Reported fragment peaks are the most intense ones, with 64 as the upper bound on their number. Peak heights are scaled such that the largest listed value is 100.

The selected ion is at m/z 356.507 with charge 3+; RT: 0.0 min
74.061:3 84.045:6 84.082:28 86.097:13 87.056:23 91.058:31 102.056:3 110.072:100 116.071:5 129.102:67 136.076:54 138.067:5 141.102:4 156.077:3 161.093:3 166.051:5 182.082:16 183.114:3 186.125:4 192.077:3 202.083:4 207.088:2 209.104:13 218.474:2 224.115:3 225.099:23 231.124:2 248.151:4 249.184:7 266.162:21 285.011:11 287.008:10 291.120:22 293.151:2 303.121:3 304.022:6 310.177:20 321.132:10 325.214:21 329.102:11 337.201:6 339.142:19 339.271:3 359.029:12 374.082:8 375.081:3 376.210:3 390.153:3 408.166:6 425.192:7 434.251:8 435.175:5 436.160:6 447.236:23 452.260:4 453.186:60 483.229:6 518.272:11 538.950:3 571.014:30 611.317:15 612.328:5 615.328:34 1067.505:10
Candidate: HSNNPAHKY
Posterior probability: 0.99
Competing matches: none
PTMs: none
Calculated monoisotopic mass: 1066.4944 Da
Matched intensity: 58%
Bond coverage: 7 of 8
Taxon: Homo sapiens
Measured neutral mass: 1066.499 Da
Residues whose order the peaks leave open: H1-S2
What each peak is: y1+ at 182.082, y2+ at 310.177, y3+ at 447.236, y4+ at 518.272, y5+ at 615.328, b2+ at 225.099, b3+ at 339.142, b4+ at 453.186, y2-NH3+ at 293.151, b2-H2O+ at 207.088, b3-H2O+ at 321.132, b4-H2O+ at 435.175, b4-NH3+ at 436.160, a4+ at 425.192, precursor+ at 1067.505, internal-SN at 202.083, internal-AH at 209.104, internal-HK at 266.162, internal-AHK at 337.201, internal-PAHK at 434.251, Imm-K-NH3 at 84.082, Imm-N at 87.056, Imm-H at 110.072, Imm-Y at 136.076

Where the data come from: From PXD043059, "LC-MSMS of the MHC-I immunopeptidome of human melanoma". Species of origin: Homo sapiens. The sample: extract: MHC class I immunoprecipitated peptides. No digest: the peptides were measured without adding a protease. The mass spectrometer used for acquisition was orbitrap.